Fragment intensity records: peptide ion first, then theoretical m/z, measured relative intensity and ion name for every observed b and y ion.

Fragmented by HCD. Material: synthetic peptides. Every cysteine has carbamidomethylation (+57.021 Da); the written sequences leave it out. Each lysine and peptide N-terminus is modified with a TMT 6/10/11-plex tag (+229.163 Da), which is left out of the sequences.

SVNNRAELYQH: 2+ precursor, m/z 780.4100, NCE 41
1. 156.08 (100) [y1+]
2. 317.20 (21) [b1+]
3. 416.27 (18) [b2+]
4. 447.20 (8) [y3+]
5. 500.77 (30) [b7++]
6. 530.31 (14) [b3+]
7. 557.31 (6) [b8++]
8. 638.85 (13) [b9++]
9. 644.36 (12) [b4+]
10. 702.88 (9) [b10++]
11. 1000.54 (24) [b7+]
12. 1113.62 (10) [b8+]
13. 1144.55 (9) [y9+]
14. 1276.68 (14) [b9+]

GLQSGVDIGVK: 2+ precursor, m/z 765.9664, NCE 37
1. 287.19 (30) [b1+]
2. 376.28 (67) [y1+]
3. 400.28 (36) [b2+]
4. 475.34 (14) [y2+]
5. 528.33 (38) [b3+]
6. 532.37 (48) [y3+]
7. 615.37 (17) [b4+]
8. 645.45 (63) [y4+]
9. 672.39 (22) [b5+]
10. 760.48 (22) [y5+]
11. 771.46 (20) [b6+]
12. 859.55 (5) [y6+]
13. 886.48 (100) [b7+]
14. 916.57 (12) [y7+]
15. 999.57 (18) [b8+]
16. 1003.60 (19) [y8+]
17. 1056.59 (25) [b9+]
18. 1131.66 (7) [y9+]
19. 1155.66 (14) [b10+]
20. 1244.74 (3) [y10+]

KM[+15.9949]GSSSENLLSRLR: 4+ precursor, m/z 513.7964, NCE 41
1. 175.12 (100) [y1+]
2. 222.66 (3) [y3++]
3. 266.17 (7) [y4++]
4. 288.20 (22) [y2+]
5. 294.22 (19) [b1++]
6. 322.71 (10) [y5++]
7. 379.26 (14) [y6++]
8. 436.28 (78) [y7++]
9. 439.76 (9) [b4++]
10. 444.30 (5) [y3+]
11. 483.28 (14) [b5++]
12. 500.80 (16) [y8++]
13. 526.79 (17) [b6++]
14. 531.34 (34) [y4+]
15. 544.31 (21) [y9++]
16. 587.43 (3) [b1+]
17. 587.83 (28) [y10++]
18. 588.99 (5) [b12+++]
19. 591.32 (41) [b7++]
20. 631.35 (22) [y11++]
21. 644.42 (31) [y5+]
22. 648.34 (48) [b8++]
23. 659.86 (53) [y12++]
24. 757.50 (5) [y6+]
25. 871.55 (7) [y7+]

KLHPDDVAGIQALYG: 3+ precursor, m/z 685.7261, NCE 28
1. 239.10 (36) [y2+]
2. 352.19 (3) [y3+]
3. 419.29 (3) [b3++]
4. 525.33 (3) [b5++]
5. 582.84 (10) [b6++]
6. 587.43 (1) [b1+]
7. 632.38 (11) [b7++]
8. 667.90 (22) [b8++]
9. 696.41 (100) [b9++]
10. 752.95 (75) [b10++]
11. 816.98 (49) [b11++]
12. 837.57 (4) [b3+]
13. 852.50 (90) [b12++]
14. 909.04 (20) [b13++]

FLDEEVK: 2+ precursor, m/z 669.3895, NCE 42
1. 376.28 (90) [y1+]
2. 377.24 (100) [b1+]
3. 475.34 (50) [y2+]
4. 490.32 (29) [b2+]
5. 604.39 (26) [y3+]
6. 605.35 (90) [b3+]
7. 733.43 (37) [y4+]
8. 734.39 (38) [b4+]
9. 848.46 (17) [y5+]
10. 863.43 (55) [b5+]
11. 961.54 (19) [y6+]
12. 962.50 (23) [b6+]

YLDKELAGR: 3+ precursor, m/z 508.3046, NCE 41
1. 175.12 (74) [y1+]
2. 232.14 (12) [y2+]
3. 303.18 (18) [y3+]
4. 393.23 (42) [b1+]
5. 416.26 (50) [y4+]
6. 451.78 (70) [y6++]
7. 489.80 (39) [b4++]
8. 506.32 (19) [b2+]
9. 509.30 (14) [y7++]
10. 545.30 (14) [y5+]
11. 554.33 (100) [b5++]
12. 565.84 (28) [y8++]
13. 610.87 (31) [b6++]
14. 621.34 (71) [b3+]
15. 646.39 (13) [b7++]
16. 674.90 (31) [b8++]
17. 902.56 (4) [y6+]
18. 1017.59 (4) [y7+]
19. 1107.65 (1) [b5+]
20. 1130.67 (4) [y8+]

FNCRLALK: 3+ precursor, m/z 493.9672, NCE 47
1. 376.28 (100) [y1+]
2. 377.24 (56) [b1+]
3. 404.21 (19) [b4++]
4. 489.36 (61) [y2+]
5. 491.28 (68) [b2+]
6. 496.27 (9) [b6++]
7. 560.40 (60) [y3+]
8. 651.31 (28) [b3+]
9. 673.48 (31) [y4+]
10. 920.50 (8) [b5+]

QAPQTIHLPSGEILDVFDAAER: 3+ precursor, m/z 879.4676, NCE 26
1. 503.29 (100) [b7++]
2. 559.83 (100) [b8++]
3. 759.88 (8) [y14++]
4. 801.45 (8) [b13++]
5. 816.42 (8) [y15++]
6. 868.51 (17) [b6+]
7. 884.95 (8) [y16++]
8. 915.50 (8) [b15++]
9. 1518.74 (58) [y14+]

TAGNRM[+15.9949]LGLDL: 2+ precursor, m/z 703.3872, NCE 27
1. 247.13 (3) [y2+]
2. 331.22 (5) [b1+]
3. 365.21 (2) [b5++]
4. 402.26 (3) [b2+]
5. 438.73 (3) [b6++]
6. 495.27 (3) [b7++]
7. 523.78 (1) [b8++]
8. 580.33 (9) [b9++]
9. 637.84 (100) [b10++]
10. 729.42 (2) [b5+]
11. 1075.56 (1) [y10+]